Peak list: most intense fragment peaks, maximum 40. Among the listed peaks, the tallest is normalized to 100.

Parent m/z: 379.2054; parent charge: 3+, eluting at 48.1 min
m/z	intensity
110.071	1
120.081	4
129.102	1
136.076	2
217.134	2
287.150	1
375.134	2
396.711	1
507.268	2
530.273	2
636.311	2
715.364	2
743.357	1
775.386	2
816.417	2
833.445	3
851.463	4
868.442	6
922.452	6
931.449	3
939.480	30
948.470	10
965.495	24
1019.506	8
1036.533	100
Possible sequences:
1) VPFREFRNA 0.99
Modified residues: none
Elemental formula: C52H78N16O13
Mass error: +0.8 ppm
Explained intensity: 72%
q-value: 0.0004
Protein: Copine-2 (CPNE2, Q96FN4)
Organism: Homo sapiens
Observed mass: 1134.594 Da
Ions assigned:
120.081	immonium F
396.711	y6^2+
507.268	y4
530.273	int PFRE
636.311	y5
775.386	y6-NH3
833.445	int PFREFR
922.452	y7-NH3
939.480	y7
1019.506	y8-NH3
1036.533	y8

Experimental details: Origin (species): Homo sapiens. Experimental condition: material: primary tumor tissue (colon); clinical group: colorectal adenocarcinoma; extract: HLA class I peptides (W6/32 immunoprecipitation). Proteolytic digestion was not part of the sample preparation. Spectrometer: Orbitrap Ascend.